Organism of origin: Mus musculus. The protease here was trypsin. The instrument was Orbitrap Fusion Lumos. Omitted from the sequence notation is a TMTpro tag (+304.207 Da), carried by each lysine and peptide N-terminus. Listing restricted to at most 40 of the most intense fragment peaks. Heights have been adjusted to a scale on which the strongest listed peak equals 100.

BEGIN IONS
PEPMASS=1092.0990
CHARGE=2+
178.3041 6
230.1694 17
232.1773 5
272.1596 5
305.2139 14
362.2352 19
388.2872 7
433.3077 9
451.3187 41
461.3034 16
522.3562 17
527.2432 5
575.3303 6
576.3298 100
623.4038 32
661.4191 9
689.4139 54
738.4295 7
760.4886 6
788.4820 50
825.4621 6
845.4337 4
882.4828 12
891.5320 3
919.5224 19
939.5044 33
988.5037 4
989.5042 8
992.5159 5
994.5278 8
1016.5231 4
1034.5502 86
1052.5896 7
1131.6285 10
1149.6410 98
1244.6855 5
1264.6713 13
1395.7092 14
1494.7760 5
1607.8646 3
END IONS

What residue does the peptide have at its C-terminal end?
K = lysine.

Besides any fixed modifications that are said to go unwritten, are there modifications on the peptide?
No, there is none to report.

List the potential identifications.
GVDIVMDPLGGSDTAK
How sure: very high, 99%

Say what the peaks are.
305.2139 = whole tag; 362.2352 = b1+; 433.3077 = a2+; 451.3187 = y1+; 461.3034 = b2+; 522.3562 = y2+; 527.2432 = int PLGGSD; 575.3303 = y9++; 576.3298 = b3+; 623.4038 = y3+; 661.4191 = a4+; 689.4139 = b4+; 738.4295 = y4+; 760.4886 = a5+; 788.4820 = b5+; 825.4621 = y5+; 882.4828 = y6+; 891.5320 = a6+; 919.5224 = b6+; 939.5044 = y7+; 1034.5502 = b7+; 1052.5896 = y8+; 1131.6285 = y9-H2O+; 1149.6410 = y9+; 1244.6855 = b9+; 1264.6713 = y10+; 1395.7092 = y11+; 1494.7760 = y12+; 1607.8646 = y13+

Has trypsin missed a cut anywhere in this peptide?
Zero missed sites.

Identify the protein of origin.
Synaptic vesicle membrane protein VAT-1 homolog (Vat1, Q62465), residues 269 to 284.

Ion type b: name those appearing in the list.
b1, b2, b3, b4, b5, b6, b7 and b9.

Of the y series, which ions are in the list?
y1, y2, y3, y4, y5, y6, y7, y8, y9, y10, y11, y12 and y13.